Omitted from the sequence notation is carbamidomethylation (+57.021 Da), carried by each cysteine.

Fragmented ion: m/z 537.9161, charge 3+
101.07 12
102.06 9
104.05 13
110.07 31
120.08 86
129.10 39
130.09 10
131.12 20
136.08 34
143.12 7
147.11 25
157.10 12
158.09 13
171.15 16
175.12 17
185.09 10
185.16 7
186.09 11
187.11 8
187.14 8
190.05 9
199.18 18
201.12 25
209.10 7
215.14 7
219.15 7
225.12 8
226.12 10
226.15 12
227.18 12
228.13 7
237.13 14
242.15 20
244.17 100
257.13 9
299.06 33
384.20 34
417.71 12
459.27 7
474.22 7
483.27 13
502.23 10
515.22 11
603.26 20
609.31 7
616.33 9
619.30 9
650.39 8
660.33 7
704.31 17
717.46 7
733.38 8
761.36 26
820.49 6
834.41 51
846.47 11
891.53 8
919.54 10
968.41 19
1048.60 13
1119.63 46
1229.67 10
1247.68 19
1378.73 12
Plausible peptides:
1. FVHVYDFTEDDPK (0.99)
Modified residues: none
Calculated mass: 1610.7253 Da
Error: +0.7 ppm
Share of listed intensity explained: 44%
Bonds covered: 8 of 12
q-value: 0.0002
Protein: C-CAP/cofactor C-like domain-containing protein (Tb10.61.2870, Q388J8)
Position in protein: 301-313
Ion assignments: y1 +K at 147.11, y2 +P at 244.17, y4 +DD at 474.22, y5 +E at 603.26, y6 +T at 704.31, b3 +FVH at 384.20, b4 +V at 483.27, b6 +YD at 761.36, y1-H2O at 129.10, y1-NH3 at 130.09, y2-H2O at 226.15, a2 at 219.15, int. HVYD at 515.22, imm E at 102.06, imm H at 110.07, imm F at 120.08, imm Y at 136.08

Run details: The sample was obtained from Trypanosoma brucei. Sample details: material: cells; time: bloodstream form. The proteins were cleaved with trypsin. The measurements were made on Q Exactive. Note that fragments of known charge are reported as if singly charged.